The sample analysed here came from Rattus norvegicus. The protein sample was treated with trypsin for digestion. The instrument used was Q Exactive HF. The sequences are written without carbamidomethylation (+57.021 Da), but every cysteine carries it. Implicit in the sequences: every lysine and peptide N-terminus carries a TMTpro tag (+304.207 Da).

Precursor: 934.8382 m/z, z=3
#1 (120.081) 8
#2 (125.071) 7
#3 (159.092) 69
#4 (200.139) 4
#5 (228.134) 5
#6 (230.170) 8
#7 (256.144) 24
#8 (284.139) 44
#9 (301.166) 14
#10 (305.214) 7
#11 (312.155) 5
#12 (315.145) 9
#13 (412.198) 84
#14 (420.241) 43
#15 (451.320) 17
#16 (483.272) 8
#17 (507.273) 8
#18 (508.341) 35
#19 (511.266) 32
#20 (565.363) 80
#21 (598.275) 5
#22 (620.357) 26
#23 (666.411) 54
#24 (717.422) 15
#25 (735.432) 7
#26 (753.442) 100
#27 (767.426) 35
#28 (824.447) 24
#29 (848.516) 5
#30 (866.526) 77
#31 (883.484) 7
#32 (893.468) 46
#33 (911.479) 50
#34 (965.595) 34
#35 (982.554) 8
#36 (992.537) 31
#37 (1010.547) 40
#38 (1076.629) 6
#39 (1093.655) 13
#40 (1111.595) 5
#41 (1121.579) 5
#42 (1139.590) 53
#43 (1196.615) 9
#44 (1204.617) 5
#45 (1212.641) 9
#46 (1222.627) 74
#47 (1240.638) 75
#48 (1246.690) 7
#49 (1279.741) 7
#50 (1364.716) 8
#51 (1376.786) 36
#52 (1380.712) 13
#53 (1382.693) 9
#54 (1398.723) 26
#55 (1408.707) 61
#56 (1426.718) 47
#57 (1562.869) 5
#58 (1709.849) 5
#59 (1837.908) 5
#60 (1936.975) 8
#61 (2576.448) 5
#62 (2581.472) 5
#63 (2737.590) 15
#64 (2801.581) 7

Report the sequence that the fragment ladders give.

Precursor m/z 934.8382 at 3+ works out to 2801.493 Da neutral mass.

y ladder, read from the C-terminal end, beginning with water plus a proton (19.018):
y1 451.320: +432.302 = K(+304.21)
y2 508.341: +57.021 = G
y3 565.363: +57.022 = G
y4 666.411: +101.048 = T
y5 753.442: +87.031 = S
y6 866.526: +113.084 = L/I
y7 965.595: +99.069 = V
y8 1093.655: +128.060 = Q
y9 1279.741: +186.086 = W
y10 1376.786: +97.045 = P
y11 1562.869: +186.083 = W
Whole peptide (MH+) minus the last y ion: 1239.63 = a stretch of undetermined residues

Start at 1.007 (a proton) and follow the b series from the N-terminus:
b1 420.241: +419.234 = tentatively D, after taking off the terminal +304.21
b2 507.273: +87.032 = S
b3 620.357: +113.084 = L/I
b4 767.426: +147.069 = F
b5 824.447: +57.021 = G
b6 911.479: +87.032 = S
b7 1010.547: +99.068 = V
b8 1139.590: +129.043 = E
b9 1240.638: +101.048 = T
b10 1426.718: +186.080 = W
b12 1709.849: +283.131 = tentatively P + W, order unknown
b13 1837.908: +128.059 = Q
b14 1936.975: +99.067 = V

What the steps support is <gap 419.234>SLFGSVETWPWQVLSTGGK; they leave the rest open. Mass does not tell L from I, so L stands for either.

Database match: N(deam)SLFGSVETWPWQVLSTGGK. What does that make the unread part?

(tmtpro)-N(deam) accounts for the 419.234 gap (calc. 419.234).
The whole peptide comes to 2801.489 Da, against 2801.493 measured.

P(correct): 99%
Peak assignments: 451.32 = y1 | 508.34 = y2 | 565.36 = y3 | 666.41 = y4 | 753.44 = y5 | 866.53 = y6 | 965.60 = y7 | 1093.66 = y8 | 1279.74 = y9 | 1376.79 = y10 | 1562.87 = y11 | 420.24 = b1 | 507.27 = b2 | 620.36 = b3 | 767.43 = b4 | 824.45 = b5 | 911.48 = b6 | 1010.55 = b7 | 1139.59 = b8 | 1240.64 = b9 | 1426.72 = b10 | 1709.85 = b12 | 1837.91 = b13 | 1936.98 = b14 | 735.43 = y5-H2O | 848.52 = y6-H2O | 1076.63 = y8-NH3 | 893.47 = b6-H2O | 992.54 = b7-H2O | 1121.58 = b8-H2O | 1222.63 = b9-H2O | 1408.71 = b10-H2O | 883.48 = a6 | 982.55 = a7 | 1111.60 = a8 | 1212.64 = a9 | 1398.72 = a10 | 200.14 = internal QV-CO | 228.13 = internal QV | 256.14 = internal WP-CO | 284.14 = internal WP | 315.15 = internal WQ | 412.20 = internal PWQ | 511.27 = internal PWQV | 598.28 = internal WPWQ | 120.08 = imm(F) | 159.09 = imm(W) | 305.21 = cleaved tag